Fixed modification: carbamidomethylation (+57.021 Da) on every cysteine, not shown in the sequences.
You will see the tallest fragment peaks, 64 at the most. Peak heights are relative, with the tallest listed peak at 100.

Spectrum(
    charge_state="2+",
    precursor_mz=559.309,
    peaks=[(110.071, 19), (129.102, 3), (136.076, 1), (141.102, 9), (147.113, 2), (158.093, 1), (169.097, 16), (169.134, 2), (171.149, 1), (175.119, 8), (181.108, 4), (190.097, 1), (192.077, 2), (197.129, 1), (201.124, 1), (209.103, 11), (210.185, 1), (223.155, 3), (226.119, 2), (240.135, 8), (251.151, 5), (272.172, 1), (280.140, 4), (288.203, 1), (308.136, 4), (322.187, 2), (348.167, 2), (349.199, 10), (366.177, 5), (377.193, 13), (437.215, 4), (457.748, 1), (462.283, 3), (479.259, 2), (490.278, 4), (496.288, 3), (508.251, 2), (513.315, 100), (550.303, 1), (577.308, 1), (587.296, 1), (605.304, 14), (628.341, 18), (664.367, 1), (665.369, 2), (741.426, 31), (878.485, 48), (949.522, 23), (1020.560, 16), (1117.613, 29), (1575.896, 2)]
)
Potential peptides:
1. PAAHLDPQLR | 99%
Molecular formula: C49H80N16O14
Calculated monoisotopic mass: 1116.6040 Da
Backbone bonds with an ion: 8 of 9
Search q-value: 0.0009
Source protein: Pyruvate carboxylase, mitochondrial (PC, P11498)
Position in protein: 279-288
Precursor neutral mass: 1116.603 Da
Peptide ends: one end was not made by the enzyme
Stretches of unproven order: P7-Q8
Marked peaks: 513.315 is y4; 878.485 is y7; 741.426 is y6; 1117.613 is p; 949.522 is y8; 110.071 is imm(H); 628.341 is y5; 1020.560 is y9; 169.097 is b2; 605.304 is b6; 377.193 is b4; 209.103 is AH internal; 349.199 is a4; 141.102 is a2; 175.119 is y1; 240.135 is b3; 366.177 is HLD internal; 251.151 is HL internal; 181.108 is AH-CO internal; 437.215 is AHLD internal; 490.278 is b5; 280.140 is AAH internal; 496.288 is y4-NH3; 223.155 is HL-CO internal; 462.283 is a5; 322.187 is AHL internal; 226.119 is PQ internal; 158.093 is y1-NH3; 550.303 is p-H2O++; 288.203 is y2; 587.296 is b6-H2O; 577.308 is a6

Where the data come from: The sample comes from Homo sapiens. Conditions of this sample: strain: HEK293T; material: cell lysate pulldown; extract: neutravidin affinity pulldown. The proteins had been digested by trypsin. Measured on Orbitrap Exploris 480. The peak lists were processed by MaxQuant, which moves fragments of known charge to their 1+ m/z.